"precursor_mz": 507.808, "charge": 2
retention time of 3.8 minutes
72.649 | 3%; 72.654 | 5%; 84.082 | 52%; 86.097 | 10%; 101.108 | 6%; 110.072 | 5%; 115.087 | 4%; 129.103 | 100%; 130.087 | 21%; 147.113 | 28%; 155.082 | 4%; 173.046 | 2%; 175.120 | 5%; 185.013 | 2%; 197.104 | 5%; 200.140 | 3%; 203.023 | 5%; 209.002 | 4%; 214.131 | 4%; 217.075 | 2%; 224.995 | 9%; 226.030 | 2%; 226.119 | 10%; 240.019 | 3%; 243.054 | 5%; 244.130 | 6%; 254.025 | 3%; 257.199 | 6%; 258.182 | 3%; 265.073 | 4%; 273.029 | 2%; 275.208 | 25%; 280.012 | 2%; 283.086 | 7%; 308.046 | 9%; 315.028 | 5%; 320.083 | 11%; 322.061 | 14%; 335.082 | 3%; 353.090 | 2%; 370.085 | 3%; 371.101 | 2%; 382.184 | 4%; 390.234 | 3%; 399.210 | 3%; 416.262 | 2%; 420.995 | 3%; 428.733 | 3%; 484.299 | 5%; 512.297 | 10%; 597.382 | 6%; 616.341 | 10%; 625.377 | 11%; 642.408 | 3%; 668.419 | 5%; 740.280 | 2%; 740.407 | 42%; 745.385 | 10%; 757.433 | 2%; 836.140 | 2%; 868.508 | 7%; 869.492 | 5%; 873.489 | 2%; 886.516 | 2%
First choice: GRNAILDKK (0.99)
Cleavages seen: 6 of 8; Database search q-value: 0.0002; Protein: Chaperonin GroEL (groEL, A0A0K2G9S5); Taxon: Nitrospira moscoviensis; Measured neutral mass: 1013.601 Da; Order not fixed by the main ion series: G1-R2, N3-A4
Assignments: imm. K-NH3 at 84.082 | imm. L/I at 86.097 | imm. K at 101.108 | y1-H2O at 129.103 | y1-NH3 at 130.087 | y1 at 147.113 | b2-NH3 at 197.104 | b2 at 214.131 | y2-H2O at 257.199 | y2-NH3 at 258.182 | y2 at 275.208 | b4-NH3 at 382.184 | y3 at 390.234 | b4 at 399.210 | a5 at 484.299 | b5 at 512.297 | a6 at 597.382 | b6 at 625.377 | b7 at 740.407 | b8 at 868.508

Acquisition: The sample is from Nitrospira moscoviensis. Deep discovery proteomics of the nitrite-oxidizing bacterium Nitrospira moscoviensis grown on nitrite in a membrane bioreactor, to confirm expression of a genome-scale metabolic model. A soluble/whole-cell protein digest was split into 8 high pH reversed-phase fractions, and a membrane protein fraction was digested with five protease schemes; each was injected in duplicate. Sample conditions: strain: M-1; genome: NZ_CP011801.1; material: cells; medium: NOB mineral salts medium with nitrite; setting: membrane bioreactor, steady state; extract: membrane protein fraction (DDM solubilised). Protease used: trypsin. The measurements were made on Q Exactive.